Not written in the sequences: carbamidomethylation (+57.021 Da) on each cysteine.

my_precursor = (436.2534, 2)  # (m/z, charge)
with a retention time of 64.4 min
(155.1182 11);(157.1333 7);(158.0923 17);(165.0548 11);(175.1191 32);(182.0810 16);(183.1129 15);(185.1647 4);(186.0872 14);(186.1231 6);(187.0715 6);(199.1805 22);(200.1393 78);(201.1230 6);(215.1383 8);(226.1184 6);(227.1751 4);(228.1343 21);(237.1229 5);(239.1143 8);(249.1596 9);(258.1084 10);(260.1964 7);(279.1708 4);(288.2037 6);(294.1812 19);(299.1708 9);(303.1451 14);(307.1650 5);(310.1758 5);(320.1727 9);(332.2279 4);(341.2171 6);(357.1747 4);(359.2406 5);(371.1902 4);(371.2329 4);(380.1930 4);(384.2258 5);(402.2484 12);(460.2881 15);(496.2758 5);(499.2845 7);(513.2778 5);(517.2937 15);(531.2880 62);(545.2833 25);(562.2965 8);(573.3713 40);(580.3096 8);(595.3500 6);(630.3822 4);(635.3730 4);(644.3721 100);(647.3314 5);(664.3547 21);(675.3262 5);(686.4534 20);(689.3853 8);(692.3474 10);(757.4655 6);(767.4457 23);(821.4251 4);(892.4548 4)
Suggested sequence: NLIENIR, secure
Theoretical neutral mass: 870.4923 Da | Mass error: -0.1 ppm | Explained intensity: 44% | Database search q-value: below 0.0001 | Protein's organism: Aquifex aeolicus | Residues whose order the peaks leave open: none
Annotation:
(155.1182 11) ?;(157.1333 7) ?;(158.0923 17) y(1)-NH3;(165.0548 11) ?;(175.1191 32) y(1);(182.0810 16) ?;(183.1129 15) ?;(185.1647 4) ?;(186.0872 14) ?;(186.1231 6) ?;(187.0715 6) ?;(199.1805 22) internal LI-CO;(200.1393 78) a(2);(201.1230 6) ?;(215.1383 8) ?;(226.1184 6) ?;(227.1751 4) internal LI;(228.1343 21) b(2);(237.1229 5) ?;(239.1143 8) ?;(249.1596 9) ?;(258.1084 10) ?;(260.1964 7) ?;(279.1708 4) ?;(288.2037 6) y(2);(294.1812 19) ?;(299.1708 9) ?;(303.1451 14) ?;(307.1650 5) ?;(310.1758 5) ?;(320.1727 9) ?;(332.2279 4) ?;(341.2171 6) b(3);(357.1747 4) internal IEN;(359.2406 5) ?;(371.1902 4) ?;(371.2329 4) ?;(380.1930 4) ?;(384.2258 5) ?;(402.2484 12) y(3);(460.2881 15) ?;(496.2758 5) ?;(499.2845 7) ?;(513.2778 5) y(4)-H2O;(517.2937 15) ?;(531.2880 62) y(4);(545.2833 25) ?;(562.2965 8) ?;(573.3713 40) ?;(580.3096 8) ?;(595.3500 6) ?;(630.3822 4) ?;(635.3730 4) ?;(644.3721 100) y(5);(647.3314 5) ?;(664.3547 21) ?;(675.3262 5) ?;(686.4534 20) ?;(689.3853 8) ?;(692.3474 10) ?;(757.4655 6) y(6);(767.4457 23) ?;(821.4251 4) ?;(892.4548 4) ?

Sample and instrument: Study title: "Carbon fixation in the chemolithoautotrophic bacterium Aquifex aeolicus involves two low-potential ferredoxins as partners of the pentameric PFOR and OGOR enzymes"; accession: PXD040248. Sample from Aquifex aeolicus. Sample details: strain: VF5; material: cells; medium: SME mineral medium with thiosulfate under H2/CO2; time: late exponential phase; extract: total protein extract (5% SDS), S-Trap digestion. For digestion, trypsin was used. Measured on Q Exactive (HCD).